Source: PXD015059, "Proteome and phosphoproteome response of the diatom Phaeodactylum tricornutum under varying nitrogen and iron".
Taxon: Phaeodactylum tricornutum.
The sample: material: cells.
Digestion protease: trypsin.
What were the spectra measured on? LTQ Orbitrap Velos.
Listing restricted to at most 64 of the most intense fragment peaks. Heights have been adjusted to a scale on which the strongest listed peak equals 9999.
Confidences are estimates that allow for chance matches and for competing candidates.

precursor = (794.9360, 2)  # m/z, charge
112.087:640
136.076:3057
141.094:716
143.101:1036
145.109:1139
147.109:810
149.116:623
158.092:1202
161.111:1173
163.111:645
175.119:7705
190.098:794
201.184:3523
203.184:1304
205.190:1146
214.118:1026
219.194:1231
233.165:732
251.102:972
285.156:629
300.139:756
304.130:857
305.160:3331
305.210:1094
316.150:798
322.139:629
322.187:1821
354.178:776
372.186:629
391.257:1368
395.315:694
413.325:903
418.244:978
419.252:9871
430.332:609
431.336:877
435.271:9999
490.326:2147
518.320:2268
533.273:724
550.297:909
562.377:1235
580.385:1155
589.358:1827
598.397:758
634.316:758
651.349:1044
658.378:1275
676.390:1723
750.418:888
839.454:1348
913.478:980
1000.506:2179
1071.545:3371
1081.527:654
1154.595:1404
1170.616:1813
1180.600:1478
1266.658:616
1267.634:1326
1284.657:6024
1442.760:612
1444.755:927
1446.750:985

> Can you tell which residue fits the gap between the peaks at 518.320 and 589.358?
A residue mass of 71.037, that of alanine (A), matches the observed gap of 71.038.

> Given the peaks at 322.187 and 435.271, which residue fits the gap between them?
They sit 113.084 apart, and that matches leucine or isoleucine (L/I) (residue mass 113.084).

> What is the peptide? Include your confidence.
[+304.2054]-NVASYVTDIFR, 0.99

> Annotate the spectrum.
112.087 Imm-R-NH3, 136.076 Imm-Y, 158.092 y1-NH3, 175.119 y1, 251.102 internal SY, 304.130 internal ASY-H2O, 305.160 y2-NH3, 305.210 cleaved tag, 316.150 internal VTD, 322.139 internal ASY, 322.187 y2, 391.257 a1, 418.244 y3-NH3, 419.252 b1, 435.271 y3, 490.326 a2, 518.320 b2, 533.273 y4-NH3, 550.297 y4, 589.358 b3, 634.316 y5-NH3, 651.349 y5, 658.378 b4-H2O, 676.390 b4, 750.418 y6, 839.454 b5, 913.478 y7, 1000.506 y8, 1071.545 y9, 1154.595 b8, 1170.616 y10

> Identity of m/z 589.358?
m/z 589.358 represents b3, namely the first 3 residues (NVA), charge 1+.

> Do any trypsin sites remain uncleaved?
Zero.